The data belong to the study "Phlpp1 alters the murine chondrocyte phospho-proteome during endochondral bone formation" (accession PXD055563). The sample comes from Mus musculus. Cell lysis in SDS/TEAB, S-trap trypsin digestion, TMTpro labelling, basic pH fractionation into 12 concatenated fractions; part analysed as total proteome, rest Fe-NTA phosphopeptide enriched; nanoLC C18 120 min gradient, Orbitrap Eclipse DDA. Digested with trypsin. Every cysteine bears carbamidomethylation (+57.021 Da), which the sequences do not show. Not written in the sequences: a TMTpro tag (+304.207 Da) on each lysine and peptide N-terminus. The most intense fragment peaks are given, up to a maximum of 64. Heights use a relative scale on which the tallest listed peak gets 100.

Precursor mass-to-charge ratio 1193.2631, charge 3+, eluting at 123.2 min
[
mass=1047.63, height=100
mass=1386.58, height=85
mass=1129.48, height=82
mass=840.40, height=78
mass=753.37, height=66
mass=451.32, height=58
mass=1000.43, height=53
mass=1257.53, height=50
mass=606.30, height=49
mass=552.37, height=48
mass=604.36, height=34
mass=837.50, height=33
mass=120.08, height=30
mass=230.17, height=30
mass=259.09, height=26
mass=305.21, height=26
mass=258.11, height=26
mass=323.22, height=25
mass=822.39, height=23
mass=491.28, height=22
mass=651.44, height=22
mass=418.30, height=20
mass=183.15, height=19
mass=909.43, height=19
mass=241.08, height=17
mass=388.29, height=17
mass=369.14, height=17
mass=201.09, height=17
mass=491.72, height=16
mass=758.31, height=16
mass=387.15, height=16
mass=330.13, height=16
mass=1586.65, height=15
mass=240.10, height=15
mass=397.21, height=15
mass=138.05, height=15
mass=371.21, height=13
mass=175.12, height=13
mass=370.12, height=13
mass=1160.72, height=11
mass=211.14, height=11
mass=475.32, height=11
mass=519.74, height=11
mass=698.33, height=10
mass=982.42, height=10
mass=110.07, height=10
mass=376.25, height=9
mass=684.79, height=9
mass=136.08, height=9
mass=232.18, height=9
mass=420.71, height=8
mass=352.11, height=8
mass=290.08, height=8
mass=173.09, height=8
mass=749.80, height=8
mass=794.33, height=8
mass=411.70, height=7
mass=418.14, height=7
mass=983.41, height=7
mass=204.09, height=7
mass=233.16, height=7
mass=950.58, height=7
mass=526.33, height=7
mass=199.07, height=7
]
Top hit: ADDFSCEQEEAFLLAEEEIPLGEVTK, almost certain
Molecular formula: C145[13C]14H247N31[15N]4O55S | Error: -0.1 ppm | Species: Mus musculus
Annotation: 120.08 [F immonium]; 173.09 [internal EA-CO]; 183.15 [internal IP-CO]; 201.09 [internal EA]; 211.14 [internal IP]; 240.10 [internal EQ-H2O]; 241.08 [internal EE-H2O]; 258.11 [internal EQ]; 259.09 [internal EE]; 290.08 [internal CE]; 305.21 [cleaved tag]; 330.13 [internal EEA]; 369.14 [internal EQE-H2O]; 376.25 [b1]; 387.15 [internal EQE]; 397.21 [internal PLGE]; 418.14 [internal CEQ]; 451.32 [y1]; 491.28 [b2]; 552.37 [y2]; 606.30 [b3]; 651.44 [y3]; 753.37 [b4]; 822.39 [b5-H2O]; 837.50 [y5]; 840.40 [b5]; 950.58 [y6]; 982.42 [b6-H2O]; 1000.43 [b6]; 1047.63 [y7]; 1129.48 [b7]; 1160.72 [y8]; 1257.53 [b8]; 1386.58 [b9]; 1586.65 [b11]